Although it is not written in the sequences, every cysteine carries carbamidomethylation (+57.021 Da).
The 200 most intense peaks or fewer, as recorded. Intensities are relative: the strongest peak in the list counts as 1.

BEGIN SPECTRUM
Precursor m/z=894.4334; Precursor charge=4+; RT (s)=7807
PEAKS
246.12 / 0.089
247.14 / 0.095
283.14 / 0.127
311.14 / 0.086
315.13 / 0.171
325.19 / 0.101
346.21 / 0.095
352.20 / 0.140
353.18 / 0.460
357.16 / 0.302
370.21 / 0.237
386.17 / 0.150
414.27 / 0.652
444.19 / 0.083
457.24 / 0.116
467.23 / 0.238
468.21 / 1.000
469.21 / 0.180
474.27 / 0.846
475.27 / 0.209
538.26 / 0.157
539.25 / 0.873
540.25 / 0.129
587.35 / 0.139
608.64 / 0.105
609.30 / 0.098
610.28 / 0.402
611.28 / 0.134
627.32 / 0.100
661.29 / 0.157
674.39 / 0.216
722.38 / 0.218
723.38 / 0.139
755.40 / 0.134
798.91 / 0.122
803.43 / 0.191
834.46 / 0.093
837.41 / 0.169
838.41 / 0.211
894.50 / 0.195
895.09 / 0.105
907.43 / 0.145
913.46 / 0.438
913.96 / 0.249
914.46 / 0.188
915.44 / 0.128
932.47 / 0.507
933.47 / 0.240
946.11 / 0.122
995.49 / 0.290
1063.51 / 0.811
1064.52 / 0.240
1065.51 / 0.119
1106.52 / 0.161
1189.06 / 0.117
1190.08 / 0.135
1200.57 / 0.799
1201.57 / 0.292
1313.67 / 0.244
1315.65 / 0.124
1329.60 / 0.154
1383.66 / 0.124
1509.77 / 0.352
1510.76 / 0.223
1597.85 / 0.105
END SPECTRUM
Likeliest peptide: QLQDAALDGTGKSDWYTGASPVLHMEESIPTTR [90%]
Mods: none
Theoretical neutral mass: 3573.7046 Da
Mass error: -0.0 ppm
Matched intensity: 78%
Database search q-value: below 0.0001
Taxon: Leishmania tarentolae
Stretches of unproven order: Q1-Q3, D4-D8, G9-K12, S13-Y16, T17-A19, P21-V22, P30-R33
Assignments:
315.13 int(QDA)
352.20 b3-H2O
353.18 b3-NH3
370.21 b3
386.17 int(QDAA)
457.24 y4-NH3
467.23 b4-H2O
468.21 b4-NH3
469.21 b4-NH3 13C
474.27 y4
475.27 y4 13C
538.26 b5-H2O
539.25 b5-NH3
540.25 b5-NH3 13C
587.35 y5
609.30 y17^3
610.28 b6-NH3
611.28 b6-NH3 13C
674.39 y6
722.38 b7-H2O
723.38 b7-H2O 13C
755.40 y13^2
798.91 y14^2
803.43 y7
837.41 b8-H2O
907.43 y25^3
913.46 y17^2
913.96 y17^2 13C
914.46 y17^2 13C2
915.44 y8-NH3
932.47 y8
933.47 y8 13C
995.49 b10-H2O
1063.51 y9
1064.52 y9 13C
1189.06 y21^2
1200.57 y10
1201.57 y10 13C
1313.67 y11
1383.66 b14-NH3
1509.77 y13
1510.76 y13 13C

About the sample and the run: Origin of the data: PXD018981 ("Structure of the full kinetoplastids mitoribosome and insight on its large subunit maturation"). Organisms in this study: Leishmania tarentolae and Trypanosoma cruzi cruzi. The digest was prepared with trypsin. The instrument used was Q Exactive.